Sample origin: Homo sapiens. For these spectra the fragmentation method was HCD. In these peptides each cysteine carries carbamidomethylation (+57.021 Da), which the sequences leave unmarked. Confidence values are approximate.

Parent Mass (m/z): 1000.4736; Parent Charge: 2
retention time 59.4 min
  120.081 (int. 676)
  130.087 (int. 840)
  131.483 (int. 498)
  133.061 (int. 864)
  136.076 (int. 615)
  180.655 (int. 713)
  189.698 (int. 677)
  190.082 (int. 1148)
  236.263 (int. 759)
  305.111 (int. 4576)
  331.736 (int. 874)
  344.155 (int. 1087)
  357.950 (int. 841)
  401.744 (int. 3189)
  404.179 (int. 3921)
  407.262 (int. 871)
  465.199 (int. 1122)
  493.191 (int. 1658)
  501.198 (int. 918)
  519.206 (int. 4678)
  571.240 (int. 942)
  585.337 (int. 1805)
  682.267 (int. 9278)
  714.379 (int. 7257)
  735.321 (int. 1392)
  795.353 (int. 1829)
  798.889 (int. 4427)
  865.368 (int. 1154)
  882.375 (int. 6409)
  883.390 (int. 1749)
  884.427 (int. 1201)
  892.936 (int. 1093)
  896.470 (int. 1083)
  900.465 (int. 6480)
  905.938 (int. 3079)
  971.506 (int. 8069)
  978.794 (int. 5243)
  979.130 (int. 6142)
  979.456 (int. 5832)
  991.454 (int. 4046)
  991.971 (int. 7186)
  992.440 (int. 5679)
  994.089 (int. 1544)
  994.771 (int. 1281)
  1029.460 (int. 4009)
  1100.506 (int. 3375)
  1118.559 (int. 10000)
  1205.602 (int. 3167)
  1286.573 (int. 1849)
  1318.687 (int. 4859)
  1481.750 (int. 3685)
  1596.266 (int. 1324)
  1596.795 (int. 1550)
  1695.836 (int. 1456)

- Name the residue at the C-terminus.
  Asparagine, written N.

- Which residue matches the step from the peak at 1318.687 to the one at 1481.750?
  The two peaks differ by 163.063; this matches tyrosine (Y), residue mass 163.063.

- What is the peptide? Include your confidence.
  TNQKLEWAFSLYDVDGN
P(correct): 99%

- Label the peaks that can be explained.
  {"120.081": "immonium F", "133.061": "y1", "136.076": "immonium Y", "190.082": "y2", "305.111": "y3", "344.155": "b3", "404.179": "y4", "493.191": "internal YDVD", "501.198": "y5-H2O", "519.206": "y5", "585.337": "b5", "682.267": "y6", "714.379": "b6", "795.353": "y7", "798.889": "b13 2+", "865.368": "y8-NH3", "882.375": "y8", "884.427": "y15-NH3 2+", "892.936": "y15 2+", "900.465": "b7", "905.938": "b15 2+", "971.506": "b8", "991.454": "parent-H2O 2+", "991.971": "parent-NH3 2+", "1029.460": "y9", "1100.506": "y10", "1118.559": "b9", "1205.602": "b10", "1286.573": "y11", "1318.687": "b11", "1481.750": "b12", "1596.795": "b13", "1695.836": "b14"}

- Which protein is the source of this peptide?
  Recoverin (RCVRN, P35243), residues 98 to 114.